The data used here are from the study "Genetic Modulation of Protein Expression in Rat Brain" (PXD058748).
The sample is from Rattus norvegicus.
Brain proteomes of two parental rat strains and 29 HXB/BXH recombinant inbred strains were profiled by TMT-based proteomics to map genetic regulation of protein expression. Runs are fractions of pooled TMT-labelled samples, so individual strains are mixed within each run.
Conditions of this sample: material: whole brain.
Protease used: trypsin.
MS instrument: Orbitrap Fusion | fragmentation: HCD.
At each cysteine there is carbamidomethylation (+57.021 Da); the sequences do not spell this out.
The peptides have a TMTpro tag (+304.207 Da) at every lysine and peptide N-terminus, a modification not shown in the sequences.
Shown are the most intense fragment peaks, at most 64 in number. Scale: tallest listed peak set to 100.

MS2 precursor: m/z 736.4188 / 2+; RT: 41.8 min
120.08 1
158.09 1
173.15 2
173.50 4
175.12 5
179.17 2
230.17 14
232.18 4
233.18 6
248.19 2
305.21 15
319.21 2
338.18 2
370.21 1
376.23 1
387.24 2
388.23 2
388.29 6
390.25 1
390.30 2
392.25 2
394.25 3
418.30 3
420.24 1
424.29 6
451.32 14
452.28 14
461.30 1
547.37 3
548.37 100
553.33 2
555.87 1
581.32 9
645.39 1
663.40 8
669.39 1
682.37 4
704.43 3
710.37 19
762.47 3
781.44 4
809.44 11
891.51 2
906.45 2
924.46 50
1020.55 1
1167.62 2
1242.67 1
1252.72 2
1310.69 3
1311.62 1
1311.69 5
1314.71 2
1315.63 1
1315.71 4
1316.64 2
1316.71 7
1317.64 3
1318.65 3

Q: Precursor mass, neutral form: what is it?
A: Neutral mass: 1470.823 Da; formula: (m/z − 1.00728) × 2.

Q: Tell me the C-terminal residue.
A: Lysine, K.

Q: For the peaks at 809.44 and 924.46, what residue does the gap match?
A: The difference is 115.02, which corresponds to aspartate (D), residue mass 115.03.

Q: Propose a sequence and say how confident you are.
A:
1. FEEVDPK: 99%

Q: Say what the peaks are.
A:
120.08,F immonium
305.21,cleaved tag
424.29,a(1)
451.32,y(1)
452.28,b(1)
548.37,y(2)
553.33,a(2)
581.32,b(2)
645.39,y(3)-H2O
663.40,y(3)
682.37,a(3)
710.37,b(3)
762.47,y(4)
781.44,a(4)
809.44,b(4)
891.51,y(5)
906.45,b(5)-H2O
924.46,b(5)
1020.55,y(6)

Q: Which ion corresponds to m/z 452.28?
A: Peak at m/z 452.28, assigned b(1): the first residue (F), charge 1+.

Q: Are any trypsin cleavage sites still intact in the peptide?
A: No.